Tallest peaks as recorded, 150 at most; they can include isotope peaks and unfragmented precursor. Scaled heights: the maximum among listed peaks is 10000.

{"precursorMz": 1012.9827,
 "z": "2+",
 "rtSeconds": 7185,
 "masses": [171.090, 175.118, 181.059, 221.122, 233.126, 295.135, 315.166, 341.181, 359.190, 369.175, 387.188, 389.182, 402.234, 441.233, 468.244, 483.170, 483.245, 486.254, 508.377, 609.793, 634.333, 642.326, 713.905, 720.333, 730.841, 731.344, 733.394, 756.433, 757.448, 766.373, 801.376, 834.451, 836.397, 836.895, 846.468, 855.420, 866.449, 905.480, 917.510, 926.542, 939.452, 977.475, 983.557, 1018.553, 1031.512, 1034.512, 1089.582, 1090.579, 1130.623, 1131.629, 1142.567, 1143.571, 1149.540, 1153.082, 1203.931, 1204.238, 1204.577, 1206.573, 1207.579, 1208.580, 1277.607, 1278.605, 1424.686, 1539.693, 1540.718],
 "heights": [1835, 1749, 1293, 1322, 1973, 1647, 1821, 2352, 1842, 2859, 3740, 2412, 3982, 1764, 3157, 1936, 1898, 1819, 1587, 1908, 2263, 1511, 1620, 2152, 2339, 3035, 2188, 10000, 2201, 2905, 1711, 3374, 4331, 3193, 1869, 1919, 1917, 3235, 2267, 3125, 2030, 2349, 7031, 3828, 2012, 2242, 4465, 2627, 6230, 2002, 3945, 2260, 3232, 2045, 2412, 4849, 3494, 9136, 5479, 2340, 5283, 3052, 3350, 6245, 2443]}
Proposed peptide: ESGLVDFAGDEASIM(+15.99)AQIR (99%)
Chemical formula: C85H137N23O32S
Explained intensity: 35%
Source protein: Acetyl-CoA carboxylase carboxyltransferase component (ABID13_002804, A0A3E2VK74)
Protein positions: 191-209
Taxon: Enterocloster citroniae
Neutral mass: 2023.951 Da
Residues whose order the peaks leave open: E1-L4, S13-I14, M15-I18
Annotated peaks:
y1+	175.12
y5+	634.33
y7+	834.45
y8+	905.48
y9+	1034.51
y10+	1149.54
y11+	1206.57
y12+	1277.61
y13+	1424.69
y14+	1539.69
b4+	387.19
b5+	486.25
y18-H2O++	939.45
b4-H2O+	369.18
b5-H2O+	468.24
b8-H2O+	801.38
a4+	359.19
y11+ isotope	1207.58
y11+ 2nd isotope	1208.58
y12+ isotope	1278.61

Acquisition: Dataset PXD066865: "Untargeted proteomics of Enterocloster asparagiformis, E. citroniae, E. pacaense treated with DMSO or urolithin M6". Experimental condition: material: cell lysate; treatment: vehicle (DMSO); time: 4 h. The proteins were cleaved with trypsin. Recorded on Orbitrap Fusion.